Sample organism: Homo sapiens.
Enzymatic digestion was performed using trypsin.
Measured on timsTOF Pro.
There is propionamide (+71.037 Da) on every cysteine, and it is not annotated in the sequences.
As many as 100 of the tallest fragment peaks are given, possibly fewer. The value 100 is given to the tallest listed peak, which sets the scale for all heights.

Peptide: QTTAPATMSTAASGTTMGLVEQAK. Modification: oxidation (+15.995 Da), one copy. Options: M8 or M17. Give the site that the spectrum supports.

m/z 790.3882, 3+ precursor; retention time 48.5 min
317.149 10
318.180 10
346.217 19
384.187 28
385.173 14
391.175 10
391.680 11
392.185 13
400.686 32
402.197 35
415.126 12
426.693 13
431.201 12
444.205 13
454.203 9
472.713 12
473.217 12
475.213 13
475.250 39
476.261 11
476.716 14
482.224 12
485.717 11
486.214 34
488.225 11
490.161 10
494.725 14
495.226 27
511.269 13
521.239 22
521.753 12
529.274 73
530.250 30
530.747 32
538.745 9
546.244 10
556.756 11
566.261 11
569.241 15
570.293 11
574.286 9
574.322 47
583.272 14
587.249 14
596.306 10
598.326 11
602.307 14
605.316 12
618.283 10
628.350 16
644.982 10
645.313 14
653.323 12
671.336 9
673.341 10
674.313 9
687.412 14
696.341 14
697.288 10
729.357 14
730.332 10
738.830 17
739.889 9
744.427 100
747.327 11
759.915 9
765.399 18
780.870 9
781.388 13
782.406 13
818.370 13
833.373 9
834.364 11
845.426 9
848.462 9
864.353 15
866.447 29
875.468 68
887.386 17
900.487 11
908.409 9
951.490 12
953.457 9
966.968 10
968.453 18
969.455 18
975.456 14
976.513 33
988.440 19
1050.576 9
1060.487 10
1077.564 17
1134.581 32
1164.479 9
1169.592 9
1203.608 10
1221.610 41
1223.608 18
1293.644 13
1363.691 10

y8+ at 875.468, y9+ at 976.513 and y12+ at 1221.610 can be matched with the modification on M8, but not with it on M17. The modified residue is M8: QTTAPATM[Oxidation]STAASGTTMGLVEQAK.

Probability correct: 0.99
Fragment annotation: {"ASGT internal": 317.149, "b4-H2O+": 384.187, "b4-NH3+": 385.173, "b4+": 402.197, "y4+": 475.250, "b5-NH3+": 482.224, "b6+": 570.293, "y5+": 574.322, "y12-H2O++": 602.307, "b7-H2O+": 653.323, "b7+": 671.336, "y14-H2O++": 673.341, "y6+": 687.412, "y7+": 744.427, "b8+": 818.370, "y8+": 875.468, "b9-H2O+": 887.386, "y20-H2O++": 975.456, "y9+": 976.513, "b10-H2O+": 988.440, "y10+": 1077.564, "y11+": 1134.581, "y12-H2O+": 1203.608, "y12+": 1221.610, "y14+": 1363.691}
Looks chimeric with: IGSLDNITHVPGGGNK/2 at m/z 789.92, with y3+ 318.180, y6+ 529.274, y8+ 765.399, y9+ 866.447, b9+ 951.490